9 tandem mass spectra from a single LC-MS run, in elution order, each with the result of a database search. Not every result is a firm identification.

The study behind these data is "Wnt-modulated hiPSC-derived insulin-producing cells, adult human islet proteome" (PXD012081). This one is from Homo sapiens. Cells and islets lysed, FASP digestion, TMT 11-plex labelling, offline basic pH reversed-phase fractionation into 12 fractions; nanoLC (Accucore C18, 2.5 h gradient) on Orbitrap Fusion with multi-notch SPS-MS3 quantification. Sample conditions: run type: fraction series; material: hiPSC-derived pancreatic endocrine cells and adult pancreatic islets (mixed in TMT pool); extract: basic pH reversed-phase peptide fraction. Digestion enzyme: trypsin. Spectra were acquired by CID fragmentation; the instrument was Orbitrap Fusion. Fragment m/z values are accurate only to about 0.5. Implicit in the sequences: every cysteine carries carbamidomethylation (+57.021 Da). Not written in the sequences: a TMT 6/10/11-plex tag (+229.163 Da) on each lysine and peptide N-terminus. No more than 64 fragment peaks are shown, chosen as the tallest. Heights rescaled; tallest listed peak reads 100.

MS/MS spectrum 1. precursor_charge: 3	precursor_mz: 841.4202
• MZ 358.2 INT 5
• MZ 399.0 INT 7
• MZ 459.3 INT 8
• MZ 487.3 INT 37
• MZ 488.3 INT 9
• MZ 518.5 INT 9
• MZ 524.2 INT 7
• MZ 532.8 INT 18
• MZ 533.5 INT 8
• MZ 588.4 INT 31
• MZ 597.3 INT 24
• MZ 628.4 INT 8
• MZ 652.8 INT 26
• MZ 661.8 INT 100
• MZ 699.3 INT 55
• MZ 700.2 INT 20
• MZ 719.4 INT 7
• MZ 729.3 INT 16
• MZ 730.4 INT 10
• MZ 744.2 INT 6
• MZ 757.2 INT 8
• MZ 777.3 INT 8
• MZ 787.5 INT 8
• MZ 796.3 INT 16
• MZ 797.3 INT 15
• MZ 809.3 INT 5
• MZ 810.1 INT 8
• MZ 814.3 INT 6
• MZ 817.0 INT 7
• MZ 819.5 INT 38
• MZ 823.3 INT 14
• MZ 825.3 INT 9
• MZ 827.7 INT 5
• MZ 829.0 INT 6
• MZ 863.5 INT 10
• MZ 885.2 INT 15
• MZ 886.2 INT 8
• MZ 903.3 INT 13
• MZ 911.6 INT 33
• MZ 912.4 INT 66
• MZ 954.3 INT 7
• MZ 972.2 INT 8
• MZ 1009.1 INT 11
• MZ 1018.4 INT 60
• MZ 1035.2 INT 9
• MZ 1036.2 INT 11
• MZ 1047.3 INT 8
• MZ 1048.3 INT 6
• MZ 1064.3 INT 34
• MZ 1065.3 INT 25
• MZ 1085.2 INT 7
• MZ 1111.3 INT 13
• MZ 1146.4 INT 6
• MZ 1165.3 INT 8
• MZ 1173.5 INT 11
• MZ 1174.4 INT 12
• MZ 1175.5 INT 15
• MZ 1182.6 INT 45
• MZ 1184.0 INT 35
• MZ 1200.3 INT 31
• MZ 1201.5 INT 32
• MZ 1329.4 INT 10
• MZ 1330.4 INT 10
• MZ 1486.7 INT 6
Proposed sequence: AGEPDGESLDEQPSSSSSKR via the M+1 peak [very likely, 90%]; AGEPDGESLDEQ[Deamidated]PSSSSSKR [long shot, 10%]
Source protein: Cdc42 effector protein 4 (CDC42EP4, Q9H3Q1)
Annotation, taking the likeliest candidate:
* 358.2 = b(2)
* 459.3 = a(3)
* 487.3 = b(3)
* 488.3 = b(3) M+1
* 532.8 = y(8)^2
* 661.8 = y(10)^2
* 699.3 = b(5)
* 700.2 = b(5) M+1
* 729.3 = b(12)^2
* 863.5 = y(6)-17
* 885.2 = b(7)
* 886.2 = b(7) M+1
* 912.4 = y(15)^2
* 954.3 = b(8)-18
* 972.2 = b(8)
* 1018.4 = y(17)^2
* 1064.3 = y(8)
* 1065.3 = y(8) M+1
* 1111.3 = y(19)^2
* 1175.5 = y(9)-17
* 1200.3 = b(10)
* 1329.4 = b(11)
* 1330.4 = b(11) M+1

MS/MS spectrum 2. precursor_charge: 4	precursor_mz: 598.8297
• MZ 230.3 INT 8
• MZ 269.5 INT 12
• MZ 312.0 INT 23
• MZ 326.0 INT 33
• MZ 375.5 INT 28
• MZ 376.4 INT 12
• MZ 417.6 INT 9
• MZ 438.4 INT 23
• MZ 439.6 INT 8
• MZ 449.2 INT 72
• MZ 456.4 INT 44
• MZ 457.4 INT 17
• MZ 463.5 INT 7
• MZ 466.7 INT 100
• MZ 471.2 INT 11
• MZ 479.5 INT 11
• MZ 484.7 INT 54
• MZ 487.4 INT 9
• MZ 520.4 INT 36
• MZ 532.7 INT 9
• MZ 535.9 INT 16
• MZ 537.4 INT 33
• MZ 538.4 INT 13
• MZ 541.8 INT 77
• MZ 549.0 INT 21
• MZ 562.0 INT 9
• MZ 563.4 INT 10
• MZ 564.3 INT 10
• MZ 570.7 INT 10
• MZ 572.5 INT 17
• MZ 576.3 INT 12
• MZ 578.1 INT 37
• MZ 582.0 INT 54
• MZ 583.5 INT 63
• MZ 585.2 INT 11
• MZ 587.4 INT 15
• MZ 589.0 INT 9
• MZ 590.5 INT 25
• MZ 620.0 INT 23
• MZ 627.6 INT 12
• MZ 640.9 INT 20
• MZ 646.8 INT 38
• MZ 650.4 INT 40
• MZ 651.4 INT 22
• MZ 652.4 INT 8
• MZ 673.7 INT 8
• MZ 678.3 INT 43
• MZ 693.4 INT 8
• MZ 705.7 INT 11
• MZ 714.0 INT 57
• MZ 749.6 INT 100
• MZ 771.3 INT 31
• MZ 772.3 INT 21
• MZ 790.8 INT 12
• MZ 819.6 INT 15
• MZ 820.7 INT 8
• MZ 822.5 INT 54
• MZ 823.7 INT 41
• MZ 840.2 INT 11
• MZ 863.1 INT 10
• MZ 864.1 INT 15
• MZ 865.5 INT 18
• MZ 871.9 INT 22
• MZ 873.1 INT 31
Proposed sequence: AHVIVM[Oxidation]AATNRPN[Deamidated]SIDPALR [toss-up, 40%]; AHVIVM[Oxidation]AATN[Deamidated]RPNSIDPALR [long shot, 35%]; something else [long shot, 25%]
Annotation, taking the likeliest candidate:
* 269.5 = b(3)^2
* 326.0 = b(4)^2
* 375.5 = b(5)^2
* 438.4 = b(2) or y(4)-18
* 456.4 = y(4)
* 457.4 = y(4) M+1
* 537.4 = b(3)
* 538.4 = b(3) M+1
* 582.0 = y(16)^3
* 627.6 = y(11)^2 or b(10)^2
* 650.4 = b(4)
* 651.4 = b(4) M+1
* 678.3 = y(12)^2
* 705.7 = b(11)^2
* 749.6 = b(5)
* 771.3 = y(7)
* 822.5 = y(15)^2
* 871.9 = y(16)^2

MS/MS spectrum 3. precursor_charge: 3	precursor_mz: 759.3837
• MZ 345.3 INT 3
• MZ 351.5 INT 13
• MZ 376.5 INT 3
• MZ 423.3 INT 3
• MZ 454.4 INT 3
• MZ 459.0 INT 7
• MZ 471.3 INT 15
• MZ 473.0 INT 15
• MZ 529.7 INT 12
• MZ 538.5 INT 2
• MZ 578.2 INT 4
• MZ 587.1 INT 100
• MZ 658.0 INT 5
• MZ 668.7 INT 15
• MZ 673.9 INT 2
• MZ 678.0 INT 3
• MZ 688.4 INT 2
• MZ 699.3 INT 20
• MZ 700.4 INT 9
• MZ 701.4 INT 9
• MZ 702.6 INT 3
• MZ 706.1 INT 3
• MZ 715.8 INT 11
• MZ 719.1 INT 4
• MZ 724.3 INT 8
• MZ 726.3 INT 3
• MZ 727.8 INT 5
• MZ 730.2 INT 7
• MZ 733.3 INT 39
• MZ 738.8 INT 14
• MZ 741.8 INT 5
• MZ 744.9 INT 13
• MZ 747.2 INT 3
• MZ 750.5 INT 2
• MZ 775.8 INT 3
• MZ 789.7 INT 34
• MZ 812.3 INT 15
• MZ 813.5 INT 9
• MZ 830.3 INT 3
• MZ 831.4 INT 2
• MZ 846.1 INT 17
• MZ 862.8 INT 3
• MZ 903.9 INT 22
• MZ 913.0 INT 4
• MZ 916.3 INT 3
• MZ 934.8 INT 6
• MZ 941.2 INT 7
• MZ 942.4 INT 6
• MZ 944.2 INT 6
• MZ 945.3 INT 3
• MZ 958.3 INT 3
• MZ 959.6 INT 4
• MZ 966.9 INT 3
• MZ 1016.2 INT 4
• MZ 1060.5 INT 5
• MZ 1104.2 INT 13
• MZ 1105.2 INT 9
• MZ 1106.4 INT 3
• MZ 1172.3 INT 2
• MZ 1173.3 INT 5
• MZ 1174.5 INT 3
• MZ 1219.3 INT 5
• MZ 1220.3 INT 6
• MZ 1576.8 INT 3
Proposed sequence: RAEDGSVIDYELIDQD[Dehydrated]AR [likely, 80%]; something else [long shot, 20%]
Annotation:
* 351.5 = b(4)^2
* 423.3 = b(6)^2
* 471.3 = y(4) or y(8)^2
* 473.0 = b(7)^2
* 529.7 = b(8)^2
* 587.1 = b(9)^2
* 668.7 = b(10)^2
* 699.3 = y(6)
* 700.4 = y(6) M+1
* 701.4 = b(4)
* 702.6 = b(4) M+1
* 724.3 = b(11)-17^2 or b(11)-18^2
* 733.3 = b(11)^2
* 789.7 = b(12)^2
* 812.3 = y(7)
* 846.1 = b(13)^2 or y(15)^2
* 903.9 = b(14)^2
* 941.2 = y(8)
* 1016.2 = b(16)^2
* 1219.3 = y(10)

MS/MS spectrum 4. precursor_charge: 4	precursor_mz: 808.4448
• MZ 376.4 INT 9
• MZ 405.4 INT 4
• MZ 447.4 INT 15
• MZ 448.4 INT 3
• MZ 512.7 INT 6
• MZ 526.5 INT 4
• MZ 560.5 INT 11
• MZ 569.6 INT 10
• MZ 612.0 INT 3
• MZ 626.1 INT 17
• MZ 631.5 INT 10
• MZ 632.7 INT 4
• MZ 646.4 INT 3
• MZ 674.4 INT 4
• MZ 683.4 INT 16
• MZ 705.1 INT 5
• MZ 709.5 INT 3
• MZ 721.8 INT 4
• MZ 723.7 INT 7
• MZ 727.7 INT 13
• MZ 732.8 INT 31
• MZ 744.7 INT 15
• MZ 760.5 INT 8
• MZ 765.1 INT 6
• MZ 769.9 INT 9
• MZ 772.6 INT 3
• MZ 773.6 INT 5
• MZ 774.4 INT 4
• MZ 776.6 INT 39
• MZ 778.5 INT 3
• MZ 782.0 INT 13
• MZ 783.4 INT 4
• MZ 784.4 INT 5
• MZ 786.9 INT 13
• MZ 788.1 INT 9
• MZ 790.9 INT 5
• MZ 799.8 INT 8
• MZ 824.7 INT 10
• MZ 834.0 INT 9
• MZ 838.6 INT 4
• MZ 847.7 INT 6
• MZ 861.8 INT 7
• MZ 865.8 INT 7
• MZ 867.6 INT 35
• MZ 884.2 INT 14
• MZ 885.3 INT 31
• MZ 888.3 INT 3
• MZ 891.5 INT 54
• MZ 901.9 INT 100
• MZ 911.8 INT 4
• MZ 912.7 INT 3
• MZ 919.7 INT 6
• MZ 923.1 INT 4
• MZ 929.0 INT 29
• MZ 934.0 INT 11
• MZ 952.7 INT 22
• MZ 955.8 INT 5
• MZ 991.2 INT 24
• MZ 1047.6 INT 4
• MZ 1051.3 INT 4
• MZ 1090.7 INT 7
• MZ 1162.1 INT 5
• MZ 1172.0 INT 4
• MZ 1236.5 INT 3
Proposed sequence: HHAAYVN[Deamidated]NLNVTEEKYQEALAK [likely, 65%]; HHAAYVNN[Deamidated]LNVTEEKYQEALAK [long shot, 30%]
Source protein: Superoxide dismutase [Mn], mitochondrial (SOD2, P04179)
Annotation, taking the likeliest candidate:
* 376.4 = y(1)
* 405.4 = b(5)^2
* 447.4 = y(2)
* 448.4 = y(2) M+1
* 526.5 = y(7)^2
* 560.5 = y(3)
* 569.6 = b(8)^2
* 626.1 = b(9)^2
* 631.5 = y(4)
* 646.4 = b(4)
* 727.7 = b(15)^3
* 732.8 = b(11)^2
* 760.5 = y(5)
* 782.0 = b(16)^3
* 824.7 = b(17)^3
* 834.0 = y(10)^2
* 847.7 = b(13)^2
* 867.6 = b(18)^3
* 891.5 = b(19)^3
* 929.0 = b(20)^3
* 934.0 = y(12)^2
* 952.7 = b(21)^3
* 991.2 = y(13)^2
* 1047.6 = y(14)^2
* 1090.7 = b(15)^2
* 1162.1 = y(16)^2

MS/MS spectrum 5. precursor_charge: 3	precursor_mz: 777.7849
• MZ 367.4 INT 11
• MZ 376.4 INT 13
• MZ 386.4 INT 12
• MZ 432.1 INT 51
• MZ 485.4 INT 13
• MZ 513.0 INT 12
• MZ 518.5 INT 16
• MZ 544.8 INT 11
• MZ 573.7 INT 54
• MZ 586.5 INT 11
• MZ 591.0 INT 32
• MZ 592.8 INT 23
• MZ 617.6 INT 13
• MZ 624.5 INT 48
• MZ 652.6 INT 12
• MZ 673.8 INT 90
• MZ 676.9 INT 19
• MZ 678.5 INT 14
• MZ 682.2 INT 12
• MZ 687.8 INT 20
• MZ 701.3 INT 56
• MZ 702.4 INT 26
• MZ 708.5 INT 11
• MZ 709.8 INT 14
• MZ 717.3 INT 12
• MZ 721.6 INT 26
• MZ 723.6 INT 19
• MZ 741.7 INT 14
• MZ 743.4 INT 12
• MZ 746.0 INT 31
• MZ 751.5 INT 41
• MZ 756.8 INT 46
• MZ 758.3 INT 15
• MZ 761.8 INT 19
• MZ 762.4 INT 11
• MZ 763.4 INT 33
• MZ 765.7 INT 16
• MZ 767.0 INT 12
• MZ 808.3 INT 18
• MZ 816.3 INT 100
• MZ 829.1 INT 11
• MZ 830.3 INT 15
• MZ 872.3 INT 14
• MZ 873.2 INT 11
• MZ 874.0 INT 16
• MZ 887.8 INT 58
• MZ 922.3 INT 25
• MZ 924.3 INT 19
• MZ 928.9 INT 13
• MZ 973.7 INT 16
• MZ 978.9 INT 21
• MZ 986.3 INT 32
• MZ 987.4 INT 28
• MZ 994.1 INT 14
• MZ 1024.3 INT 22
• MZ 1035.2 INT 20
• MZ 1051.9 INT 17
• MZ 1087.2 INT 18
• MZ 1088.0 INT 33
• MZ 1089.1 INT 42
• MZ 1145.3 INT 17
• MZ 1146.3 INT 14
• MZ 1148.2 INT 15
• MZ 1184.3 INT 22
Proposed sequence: GVVTN[Deamidated]GLDLSPADEKK [very likely, 95%]
Precursor mass error: +1.2 ppm; Source protein: Neurofilament medium polypeptide (NEFM, P07197)
Annotation:
* 376.4 = y(1)
* 386.4 = b(2)
* 432.1 = y(3)^2
* 485.4 = b(3)
* 586.5 = b(4)
* 673.8 = y(8)^2
* 701.3 = b(5)
* 702.4 = b(5) M+1
* 758.3 = b(6)
* 816.3 = y(11)^2
* 874.0 = y(12)^2
* 924.3 = y(13)^2
* 973.7 = y(14)^2
* 978.9 = b(15)^2

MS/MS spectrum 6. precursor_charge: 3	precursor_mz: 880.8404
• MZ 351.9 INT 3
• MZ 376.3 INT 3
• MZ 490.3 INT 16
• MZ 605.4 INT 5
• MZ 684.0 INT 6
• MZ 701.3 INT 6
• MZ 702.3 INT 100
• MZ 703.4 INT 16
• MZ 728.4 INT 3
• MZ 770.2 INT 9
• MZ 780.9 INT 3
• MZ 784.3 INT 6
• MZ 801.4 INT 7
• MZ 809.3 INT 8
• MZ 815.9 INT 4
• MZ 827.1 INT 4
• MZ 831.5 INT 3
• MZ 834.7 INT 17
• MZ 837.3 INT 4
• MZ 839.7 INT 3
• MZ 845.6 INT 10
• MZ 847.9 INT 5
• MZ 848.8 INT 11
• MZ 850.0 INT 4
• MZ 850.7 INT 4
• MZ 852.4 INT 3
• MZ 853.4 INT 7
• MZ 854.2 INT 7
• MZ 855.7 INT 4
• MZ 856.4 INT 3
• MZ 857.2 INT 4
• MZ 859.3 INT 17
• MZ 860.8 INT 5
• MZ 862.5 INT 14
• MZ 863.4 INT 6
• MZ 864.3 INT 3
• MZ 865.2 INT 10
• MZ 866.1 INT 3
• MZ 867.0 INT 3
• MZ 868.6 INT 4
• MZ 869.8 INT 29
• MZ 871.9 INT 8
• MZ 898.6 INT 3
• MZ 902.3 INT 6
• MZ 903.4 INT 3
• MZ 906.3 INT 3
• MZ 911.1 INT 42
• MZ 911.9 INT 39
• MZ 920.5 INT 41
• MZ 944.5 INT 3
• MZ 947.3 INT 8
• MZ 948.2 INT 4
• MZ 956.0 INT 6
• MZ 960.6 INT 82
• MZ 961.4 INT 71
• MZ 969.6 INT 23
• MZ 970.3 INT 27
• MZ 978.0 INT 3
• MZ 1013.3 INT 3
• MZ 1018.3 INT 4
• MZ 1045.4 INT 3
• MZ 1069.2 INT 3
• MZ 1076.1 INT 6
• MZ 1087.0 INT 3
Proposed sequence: EKLIAPVAEEEATVPN[Deamidated]NK [near certain, 98%]
Precursor mass error: +0.1 ppm; Source protein: L-lactate dehydrogenase B chain (LDHB, P07195)
Annotation:
* 376.3 = y(1)
* 490.3 = y(2)
* 702.3 = y(4)
* 703.4 = y(4) M+1
* 770.2 = b(10)^2
* 801.4 = y(5)
* 834.7 = b(11)^2
* 869.8 = b(12)^2
* 902.3 = y(6)
* 903.4 = y(6) M+1
* 911.9 = b(13)-18^2 or b(13)-17^2
* 920.5 = b(13)^2
* 970.3 = b(14)^2
* 1076.1 = b(16)^2

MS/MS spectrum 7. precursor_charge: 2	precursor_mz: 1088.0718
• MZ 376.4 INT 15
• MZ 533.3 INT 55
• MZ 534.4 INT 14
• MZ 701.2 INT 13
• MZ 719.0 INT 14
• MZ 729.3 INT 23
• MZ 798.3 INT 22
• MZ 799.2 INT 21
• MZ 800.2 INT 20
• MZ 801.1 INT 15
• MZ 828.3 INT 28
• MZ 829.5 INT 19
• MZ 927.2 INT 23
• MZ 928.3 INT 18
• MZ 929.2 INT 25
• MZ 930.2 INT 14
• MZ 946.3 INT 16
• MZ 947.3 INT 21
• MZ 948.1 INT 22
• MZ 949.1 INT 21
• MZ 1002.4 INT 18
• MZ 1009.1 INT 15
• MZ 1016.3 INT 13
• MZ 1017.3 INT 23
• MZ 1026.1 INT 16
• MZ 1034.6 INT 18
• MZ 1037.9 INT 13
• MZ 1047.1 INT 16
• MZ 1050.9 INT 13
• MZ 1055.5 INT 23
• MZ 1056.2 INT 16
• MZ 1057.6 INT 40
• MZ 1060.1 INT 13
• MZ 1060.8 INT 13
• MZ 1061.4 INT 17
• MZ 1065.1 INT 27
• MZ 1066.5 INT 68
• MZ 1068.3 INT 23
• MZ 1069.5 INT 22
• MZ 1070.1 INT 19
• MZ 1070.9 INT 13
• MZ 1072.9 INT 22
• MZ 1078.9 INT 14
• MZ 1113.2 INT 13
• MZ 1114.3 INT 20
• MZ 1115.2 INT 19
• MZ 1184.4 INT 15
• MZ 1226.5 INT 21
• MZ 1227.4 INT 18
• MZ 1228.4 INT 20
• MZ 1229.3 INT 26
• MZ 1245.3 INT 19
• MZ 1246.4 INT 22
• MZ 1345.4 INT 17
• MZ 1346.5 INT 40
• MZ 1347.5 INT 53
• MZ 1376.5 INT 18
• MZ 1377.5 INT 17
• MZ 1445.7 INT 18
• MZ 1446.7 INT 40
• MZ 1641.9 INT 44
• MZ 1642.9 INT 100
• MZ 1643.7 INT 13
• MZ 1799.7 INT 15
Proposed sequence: SSEPVVTMSVEYQMK via the M+2 peak [very likely, 90%]; SSEPVVTMSVEYQ[Deamidated]MK via the M+1 peak [long shot, 10%]
Source protein: Protein SON (SON, P18583)
Annotation, taking the likeliest candidate:
* 533.3 = b(3)
* 534.4 = b(3) M+1
* 701.2 = a(5)
* 729.3 = b(5)
* 798.3 = y(4)
* 828.3 = b(6)
* 927.2 = y(5)
* 929.2 = b(7)
* 930.2 = b(7) M+1
* 1113.2 = y(7)
* 1226.5 = y(8)-18
* 1227.4 = y(8)-18 M+1
* 1228.4 = b(10)-18
* 1246.4 = b(10)
* 1345.4 = y(9)

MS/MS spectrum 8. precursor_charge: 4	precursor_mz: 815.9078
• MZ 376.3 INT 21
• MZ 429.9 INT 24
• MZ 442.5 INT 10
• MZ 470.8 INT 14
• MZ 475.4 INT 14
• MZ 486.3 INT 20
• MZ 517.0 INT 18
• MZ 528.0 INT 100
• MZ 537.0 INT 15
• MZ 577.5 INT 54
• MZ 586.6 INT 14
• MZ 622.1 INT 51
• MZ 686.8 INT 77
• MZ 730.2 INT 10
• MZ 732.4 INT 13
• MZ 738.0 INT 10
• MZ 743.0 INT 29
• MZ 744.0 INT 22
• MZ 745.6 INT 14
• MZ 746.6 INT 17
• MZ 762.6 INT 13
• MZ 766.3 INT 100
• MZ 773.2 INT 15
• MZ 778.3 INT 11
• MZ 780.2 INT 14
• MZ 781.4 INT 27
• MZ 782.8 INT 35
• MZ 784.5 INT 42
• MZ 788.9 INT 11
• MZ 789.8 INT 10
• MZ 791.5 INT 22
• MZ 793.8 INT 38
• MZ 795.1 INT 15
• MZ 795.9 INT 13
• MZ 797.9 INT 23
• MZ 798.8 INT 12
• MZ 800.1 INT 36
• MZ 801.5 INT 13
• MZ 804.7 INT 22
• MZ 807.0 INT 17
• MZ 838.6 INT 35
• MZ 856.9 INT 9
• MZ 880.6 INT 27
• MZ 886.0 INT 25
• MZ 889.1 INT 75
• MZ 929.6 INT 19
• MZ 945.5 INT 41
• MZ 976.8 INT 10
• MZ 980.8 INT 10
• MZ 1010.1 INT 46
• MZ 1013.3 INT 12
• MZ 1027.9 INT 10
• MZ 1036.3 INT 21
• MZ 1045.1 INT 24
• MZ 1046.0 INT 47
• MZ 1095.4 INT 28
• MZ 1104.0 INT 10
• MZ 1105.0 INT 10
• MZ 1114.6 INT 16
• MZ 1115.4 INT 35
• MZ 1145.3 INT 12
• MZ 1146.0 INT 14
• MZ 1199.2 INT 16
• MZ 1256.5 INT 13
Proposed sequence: AYHEQLTVAEITNACFEPANQM[Oxidation]VK + a sodium ion in place of a proton (+21.982 Da) (site open) [very likely, 85%]; something else [long shot, 15%]
Source protein: Tubulin alpha-1C chain (TUBA1C, Q9BQE3)
Annotation:
* 376.3 = y(1)
* 429.9 = b(5)^2
* 475.4 = y(2)
* 486.3 = b(6)^2
* 517.0 = y(7)^2
* 537.0 = b(7)^2
* 586.6 = b(8)^2
* 622.1 = b(9)^2 or y(3)
* 686.8 = b(10)^2
* 730.2 = b(4)
* 732.4 = y(4)-18
* 743.0 = b(11)^2
* 781.4 = y(11)^2
* 784.5 = b(12)-18^2
* 793.8 = b(12)^2
* 838.6 = y(12)^2
* 886.0 = b(14)^2
* 889.1 = y(13)^2
* 945.5 = y(14)^2
* 1010.1 = y(15)^2
* 1046.0 = y(16)^2
* 1095.4 = y(17)^2
* 1115.4 = b(17)^2
* 1146.0 = y(18)^2
* 1199.2 = b(19)^2
* 1256.5 = b(20)^2

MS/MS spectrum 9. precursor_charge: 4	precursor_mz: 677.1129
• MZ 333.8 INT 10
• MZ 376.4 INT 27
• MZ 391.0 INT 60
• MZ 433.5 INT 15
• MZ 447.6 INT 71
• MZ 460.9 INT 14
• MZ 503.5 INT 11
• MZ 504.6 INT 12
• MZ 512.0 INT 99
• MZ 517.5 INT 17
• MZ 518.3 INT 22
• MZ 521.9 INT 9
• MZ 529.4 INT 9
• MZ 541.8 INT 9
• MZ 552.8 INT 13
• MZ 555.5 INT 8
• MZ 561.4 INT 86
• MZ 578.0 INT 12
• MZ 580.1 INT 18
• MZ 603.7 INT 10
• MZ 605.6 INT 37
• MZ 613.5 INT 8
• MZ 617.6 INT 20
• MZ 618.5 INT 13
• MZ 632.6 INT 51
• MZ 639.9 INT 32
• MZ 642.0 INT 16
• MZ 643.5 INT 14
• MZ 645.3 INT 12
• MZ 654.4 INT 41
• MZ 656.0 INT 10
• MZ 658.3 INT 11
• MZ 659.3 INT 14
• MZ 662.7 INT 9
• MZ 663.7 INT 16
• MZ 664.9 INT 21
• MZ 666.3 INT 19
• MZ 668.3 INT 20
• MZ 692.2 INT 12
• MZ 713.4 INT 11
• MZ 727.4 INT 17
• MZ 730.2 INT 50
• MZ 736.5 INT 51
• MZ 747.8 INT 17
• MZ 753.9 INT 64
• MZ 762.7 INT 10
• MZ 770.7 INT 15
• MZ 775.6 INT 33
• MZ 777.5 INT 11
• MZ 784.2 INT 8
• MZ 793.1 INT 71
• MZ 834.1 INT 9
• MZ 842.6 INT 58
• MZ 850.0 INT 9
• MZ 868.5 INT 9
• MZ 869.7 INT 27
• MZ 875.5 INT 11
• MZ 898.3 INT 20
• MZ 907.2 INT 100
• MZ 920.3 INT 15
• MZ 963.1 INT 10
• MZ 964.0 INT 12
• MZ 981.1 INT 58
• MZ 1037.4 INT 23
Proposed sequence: no peptide assigned